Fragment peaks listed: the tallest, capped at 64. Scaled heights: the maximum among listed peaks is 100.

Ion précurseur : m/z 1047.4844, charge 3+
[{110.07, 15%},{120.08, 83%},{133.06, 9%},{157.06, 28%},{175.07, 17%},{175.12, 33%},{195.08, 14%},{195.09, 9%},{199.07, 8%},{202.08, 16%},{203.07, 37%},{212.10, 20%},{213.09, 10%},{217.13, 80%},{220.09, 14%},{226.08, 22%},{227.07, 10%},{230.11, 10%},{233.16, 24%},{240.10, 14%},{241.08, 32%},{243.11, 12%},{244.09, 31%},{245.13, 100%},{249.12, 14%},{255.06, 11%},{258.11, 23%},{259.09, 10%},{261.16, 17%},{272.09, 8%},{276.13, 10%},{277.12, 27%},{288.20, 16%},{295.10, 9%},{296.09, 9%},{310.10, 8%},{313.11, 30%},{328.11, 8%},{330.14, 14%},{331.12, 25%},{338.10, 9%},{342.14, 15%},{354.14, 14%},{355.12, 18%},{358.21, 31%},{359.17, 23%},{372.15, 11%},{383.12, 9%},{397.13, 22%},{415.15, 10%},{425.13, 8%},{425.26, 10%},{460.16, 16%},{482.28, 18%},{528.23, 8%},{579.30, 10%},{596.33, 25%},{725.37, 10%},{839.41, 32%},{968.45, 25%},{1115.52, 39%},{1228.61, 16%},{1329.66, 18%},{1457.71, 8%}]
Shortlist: {"SDQENPFIFESNQFQTLFENENGHIR": "99%"}
Formula: C138H198N38O47
Matched intensity: 45%
Cleavages seen: 15 of 25
Protein match: Cupin type-1 domain-containing protein (KIW84_056028, A0A9D4X1R0)
Location: 30-55
Taxon: Pisum sativum
Fragment annotation:
y1	175.12
y2	288.20
y3	425.26
y4	482.28
y5	596.33
y6	725.37
y7	839.41
y8	968.45
y9	1115.52
y10	1228.61
y11	1329.66
y12	1457.71
b2	203.07
b3	331.12
b4	460.16
y5-NH3	579.30
b3-H2O	313.11
a2	175.07
int(SNQ)	330.14
int(QEN-H2O)	354.14
int(PFI)	358.21
int(NPF)	359.17
int(QEN)	372.15
immonium H	110.07
immonium F	120.08

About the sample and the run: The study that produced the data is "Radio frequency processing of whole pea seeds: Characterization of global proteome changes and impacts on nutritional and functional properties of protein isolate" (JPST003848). The sample comes from Lathyrus oleraceus subsp. oleraceus. Sample conditions: material: seed protein isolate. Proteins were subjected to digestion with trypsin. MS instrument: Q Exactive | fragmentation: HCD.